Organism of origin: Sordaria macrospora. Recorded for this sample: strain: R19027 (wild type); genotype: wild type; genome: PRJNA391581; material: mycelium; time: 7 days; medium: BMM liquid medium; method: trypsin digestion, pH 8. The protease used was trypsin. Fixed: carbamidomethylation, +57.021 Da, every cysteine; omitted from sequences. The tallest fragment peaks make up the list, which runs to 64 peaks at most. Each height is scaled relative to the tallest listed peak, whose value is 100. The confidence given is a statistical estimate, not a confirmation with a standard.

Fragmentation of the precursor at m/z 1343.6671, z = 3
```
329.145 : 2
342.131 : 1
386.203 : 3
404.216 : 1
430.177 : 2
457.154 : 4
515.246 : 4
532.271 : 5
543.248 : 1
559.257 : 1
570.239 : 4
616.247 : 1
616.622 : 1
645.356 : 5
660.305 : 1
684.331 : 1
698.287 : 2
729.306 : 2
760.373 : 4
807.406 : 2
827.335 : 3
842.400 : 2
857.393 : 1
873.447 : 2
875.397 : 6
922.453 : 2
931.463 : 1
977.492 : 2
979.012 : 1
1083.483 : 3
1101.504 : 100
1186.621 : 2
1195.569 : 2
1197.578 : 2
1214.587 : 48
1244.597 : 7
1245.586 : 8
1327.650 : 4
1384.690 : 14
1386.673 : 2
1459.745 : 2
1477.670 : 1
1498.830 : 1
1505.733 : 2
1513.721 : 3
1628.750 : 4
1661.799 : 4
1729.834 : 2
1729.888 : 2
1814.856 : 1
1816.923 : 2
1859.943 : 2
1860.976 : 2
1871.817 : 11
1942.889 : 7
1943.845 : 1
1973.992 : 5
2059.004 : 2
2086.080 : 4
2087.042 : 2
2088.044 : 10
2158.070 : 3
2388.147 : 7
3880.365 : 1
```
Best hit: VMQEATQSGGVRPYGVSLLIAGWDEGILPEDDIQEQK, 90%
Modified residues: none | Molecular formula: C176H278N46O60S | Calculated mass: 4027.9837 Da | Mass error: -1.1 ppm | Share of listed intensity explained: 73% | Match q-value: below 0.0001 | Observed mass: 4027.979 Da
What each peak is: int. QEA (329.145) | int. PED (342.131) | y3-H2O (386.203) | y3 (404.216) | int. PEDD (457.154) | y4-NH3 (515.246) | y4 (532.271) | b5 (559.257) | int. PEDDI (570.239) | y5 (645.356) | b6 (660.305) | y12-NH3^2 (684.331) | y6 (760.373) | b8-H2O (857.393) | b8 (875.397) | b18-NH3^2 (922.453) | b19-NH3^2 (979.012) | y9-H2O (1083.483) | y9 (1101.504) | y10-NH3 (1197.578) | y10 (1214.587) | b12 (1244.597) | y11 (1327.650) | y12 (1384.690) | y13 (1513.721) | y14 (1628.750) | b17-H2O (1729.834) | y15 (1814.856) | y17 (1942.889) | b19 (1973.992)